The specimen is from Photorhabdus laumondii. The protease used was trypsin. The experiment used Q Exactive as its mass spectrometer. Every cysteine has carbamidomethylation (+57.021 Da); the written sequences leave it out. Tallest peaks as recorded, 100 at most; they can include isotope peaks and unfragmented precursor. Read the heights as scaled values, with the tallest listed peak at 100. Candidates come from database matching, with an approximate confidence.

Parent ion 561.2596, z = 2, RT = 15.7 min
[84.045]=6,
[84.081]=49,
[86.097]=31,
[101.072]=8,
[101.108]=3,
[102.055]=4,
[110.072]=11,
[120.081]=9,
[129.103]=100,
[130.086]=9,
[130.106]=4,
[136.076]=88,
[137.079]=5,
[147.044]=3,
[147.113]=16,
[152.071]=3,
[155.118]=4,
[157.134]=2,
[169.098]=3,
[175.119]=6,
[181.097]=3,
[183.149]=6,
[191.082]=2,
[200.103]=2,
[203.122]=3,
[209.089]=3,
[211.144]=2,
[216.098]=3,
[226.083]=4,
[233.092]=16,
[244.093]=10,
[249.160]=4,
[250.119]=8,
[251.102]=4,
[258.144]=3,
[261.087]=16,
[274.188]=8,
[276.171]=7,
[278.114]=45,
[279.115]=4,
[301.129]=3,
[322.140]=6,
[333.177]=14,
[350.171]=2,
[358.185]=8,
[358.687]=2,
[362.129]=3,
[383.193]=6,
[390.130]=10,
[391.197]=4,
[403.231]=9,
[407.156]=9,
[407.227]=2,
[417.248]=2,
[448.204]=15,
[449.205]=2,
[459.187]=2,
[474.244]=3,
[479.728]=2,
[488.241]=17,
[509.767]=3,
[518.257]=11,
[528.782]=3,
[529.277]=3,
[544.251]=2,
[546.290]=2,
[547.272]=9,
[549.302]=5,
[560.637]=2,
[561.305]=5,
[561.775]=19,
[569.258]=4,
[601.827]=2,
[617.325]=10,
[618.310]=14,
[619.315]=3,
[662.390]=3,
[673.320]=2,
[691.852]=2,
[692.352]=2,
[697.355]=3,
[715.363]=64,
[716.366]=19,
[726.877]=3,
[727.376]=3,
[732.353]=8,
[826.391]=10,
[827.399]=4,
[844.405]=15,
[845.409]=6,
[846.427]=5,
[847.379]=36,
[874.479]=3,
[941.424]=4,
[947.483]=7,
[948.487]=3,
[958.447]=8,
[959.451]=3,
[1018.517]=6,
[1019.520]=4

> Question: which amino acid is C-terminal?
The residue is lysine (K).

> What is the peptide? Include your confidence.
YNEPAVDGEK
Conf.: confident, 99%

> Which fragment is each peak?
y1-H2O at 129.103, Y immonium at 136.076, y7 at 715.363, K-NH3 immonium at 84.081, b2 at 278.114, y7 13C at 716.366, y1 at 147.113, b2-NH3 at 261.087, y4 at 448.204, y8 at 844.405, y3 at 333.177, y6 at 618.310, y8-H2O at 826.391, internal NE at 244.093, b3-NH3 at 390.130, y1-NH3 at 130.086, b3 at 407.156, y5 at 547.272, y9 at 958.447, y7++ at 358.185, a2 at 250.119, y8 13C at 845.409, E-H2O immonium at 84.045, internal PAVD at 383.193, Y immonium 13C at 137.079, y8 13C2 at 846.427, y8-H2O 13C at 827.399, b2 13C at 279.115, y9-NH3 at 941.424, E immonium at 102.055, internal NE-H2O at 226.083, internal PAVDGE at 569.258, y1-H2O 13C at 130.106, K immonium at 101.108, y9 13C at 959.451, y6 13C at 619.315, y7-H2O at 697.355, internal NE-CO at 216.098, internal PA at 169.098, y2-H2O at 258.144, y9++ at 479.728, y7++ 13C at 358.687, y4 13C at 449.205

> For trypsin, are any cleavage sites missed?
None present.

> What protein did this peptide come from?
TauD/TfdA family dioxygenase (GPY51_01460, A0A6L9JEC7), residues 187 to 196.